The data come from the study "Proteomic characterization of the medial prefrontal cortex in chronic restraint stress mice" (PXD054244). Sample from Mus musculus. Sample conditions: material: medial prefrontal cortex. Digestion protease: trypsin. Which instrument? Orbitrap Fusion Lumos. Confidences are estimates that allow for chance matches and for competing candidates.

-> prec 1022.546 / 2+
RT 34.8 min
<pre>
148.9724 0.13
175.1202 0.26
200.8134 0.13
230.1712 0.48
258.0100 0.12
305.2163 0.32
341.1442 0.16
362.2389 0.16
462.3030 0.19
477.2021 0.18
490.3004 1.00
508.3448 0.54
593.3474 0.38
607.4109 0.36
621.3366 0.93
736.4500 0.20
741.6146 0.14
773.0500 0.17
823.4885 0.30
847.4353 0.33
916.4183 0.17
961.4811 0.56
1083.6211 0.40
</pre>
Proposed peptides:
* [+304.2071]-GQMPENPYSEVGK[+304.2071]	0.99
Modified residues: a TMTpro tag on the N-terminus and a TMTpro tag on K13; Chemical formula: C77[13C]14H144N18[15N]4O28S; Theoretical neutral mass: 2043.0592 Da; Share of listed intensity explained: 77%; Backbone bonds with an ion: 9 of 12; Source protein: SH3 and multiple ankyrin repeat domains protein 2 (Shank2, Q80Z38); Protein positions: 608-620; Protein's organism: Mus musculus; Observed mass: 2043.077 Da; Order taken from the database: P4-E5, P7-Y8, G12-K13
Fragment matches: cleaved tag = 305.2163, b1 = 362.2389, a2 = 462.3030, int(PYSE) = 477.2021, b2 = 490.3004, y2 = 508.3448, a3 = 593.3474, y3 = 607.4109, b3 = 621.3366, y4 = 736.4500, y5 = 823.4885, b5 = 847.4353, b6 = 961.4811, y7 = 1083.6211